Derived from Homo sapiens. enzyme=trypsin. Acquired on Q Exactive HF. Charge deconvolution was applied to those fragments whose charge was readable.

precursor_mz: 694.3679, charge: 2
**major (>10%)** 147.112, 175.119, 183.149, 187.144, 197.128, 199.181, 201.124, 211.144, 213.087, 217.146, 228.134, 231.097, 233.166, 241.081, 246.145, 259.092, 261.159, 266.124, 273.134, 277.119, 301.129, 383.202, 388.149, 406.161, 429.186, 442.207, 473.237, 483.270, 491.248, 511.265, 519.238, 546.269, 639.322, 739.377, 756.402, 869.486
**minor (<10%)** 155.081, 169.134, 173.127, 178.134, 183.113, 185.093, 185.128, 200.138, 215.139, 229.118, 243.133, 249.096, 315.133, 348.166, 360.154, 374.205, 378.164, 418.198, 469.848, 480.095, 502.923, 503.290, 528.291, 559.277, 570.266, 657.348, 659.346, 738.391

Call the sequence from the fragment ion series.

Given a precursor m/z of 694.3679 and a charge of 2+, the neutral mass equals 1386.721 Da.

From the C-terminus, the y series, with water plus one proton (19.018) as its origin:
y2 246.145: +227.127 = a gap (could be A + R, or L/I + N, or Q + V, in either order)
y3 383.202: +137.057 = H
y4 546.269: +163.067 = Y
y5 659.346: +113.077 = L/I
y6 756.402: +97.056 = P
y7 869.486: +113.084 = L/I
Mass difference, last y ion to MH+: 518.24 = an unassigned stretch

Starting from a proton (1.007), the b series reads from the N-terminus:
b2 259.092: +258.085 = tentatively E + E
b3 406.161: +147.069 = F
b4 519.238: +113.077 = L/I

Sequence with mass gaps: (258.085 Da)FLLPLYH(227.127 Da). Any L could be I.

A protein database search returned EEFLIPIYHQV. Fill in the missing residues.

EE accounts for the 258.085 gap (calc. 258.085).
QV accounts for the 227.127 gap (calc. 227.127).
Its calculated mass is 1386.718 Da, and the precursor gives 1386.721.

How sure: 99%
Labelled peaks: y_6 756.40; b_2 259.09; b_3 406.16; b_3-H2O 388.15; y_3 383.20; int(PIYHQ) 639.32; int(PIYH) 511.27; int(YH) 301.13; int(HQ) 266.12; a_2 231.10; y_8-NH3^2+ 483.27; y_2-H2O 228.13; int(FL) 261.16; y_4 546.27; b_2-H2O 241.08; y_6-NH3 739.38; int(IP) 211.14; int(FL-CO) 233.17; int(YHQ) 429.19; int(IP-CO) 183.15; int(YH-CO) 273.13; a_4 491.25; int(EF) 277.12; y_2 246.15; b_4 519.24; y_7 869.49; y_2-NH3 229.12; int(PIY) 374.21; y_5 659.35; a_3 378.16